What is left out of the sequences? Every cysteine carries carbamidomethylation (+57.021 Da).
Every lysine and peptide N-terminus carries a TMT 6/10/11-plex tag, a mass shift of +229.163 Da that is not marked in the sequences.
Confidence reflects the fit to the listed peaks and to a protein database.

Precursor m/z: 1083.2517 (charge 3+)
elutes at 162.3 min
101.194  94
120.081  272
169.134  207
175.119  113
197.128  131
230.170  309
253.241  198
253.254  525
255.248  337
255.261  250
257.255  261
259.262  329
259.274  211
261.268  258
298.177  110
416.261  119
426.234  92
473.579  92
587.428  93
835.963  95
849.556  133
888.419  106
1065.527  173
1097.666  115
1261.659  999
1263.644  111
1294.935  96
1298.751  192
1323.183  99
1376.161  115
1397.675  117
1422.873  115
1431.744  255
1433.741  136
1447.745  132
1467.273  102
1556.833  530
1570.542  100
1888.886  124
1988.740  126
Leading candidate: KYVTFSGGEELFGLPVTQYQELQR
Estimated probability: 90%
Runners-up: -
Matched intensity: 44%
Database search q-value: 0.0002
Protein match: Dynein heavy chain, axonemal (MGAL_10B085544, A0A8B6FT09)
Organism: Mytilus galloprovincialis
Peaks accounted for:
101.194  94 (?)
120.081  272 (immonium F)
169.134  207 (?)
175.119  113 (y1)
197.128  131 (?)
230.170  309 (intact tag)
253.241  198 (?)
253.254  525 (?)
255.248  337 (?)
255.261  250 (?)
257.255  261 (?)
259.262  329 (?)
259.274  211 (?)
261.268  258 (?)
298.177  110 (internal PVT)
416.261  119 (y3)
426.234  92 (internal PVTQ)
473.579  92 (?)
587.428  93 (b1)
835.963  95 (?)
849.556  133 (b3)
888.419  106 (?)
1065.527  173 (y8)
1097.666  115 (b5)
1261.659  999 (y10)
1263.644  111 (?)
1294.935  96 (?)
1298.751  192 (b8)
1323.183  99 (?)
1376.161  115 (?)
1397.675  117 (?)
1422.873  115 (?)
1431.744  255 (y12)
1433.741  136 (?)
1447.745  132 (?)
1467.273  102 (?)
1556.833  530 (b10)
1570.542  100 (?)
1888.886  124 (?)
1988.740  126 (?)

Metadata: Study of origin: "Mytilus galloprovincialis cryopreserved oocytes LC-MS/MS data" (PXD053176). Organism: Mytilus galloprovincialis. Recorded for this sample: material: oocytes; multiplexed conditions: seawater control, DMSO 1.5 M, ethylene glycol 1.5 M, each cryoprotectant with flash freezing or monitored slow freezing; fraction: 7. Cleaved with trypsin. Tandem mass spectra were obtained on LTQ Orbitrap Elite.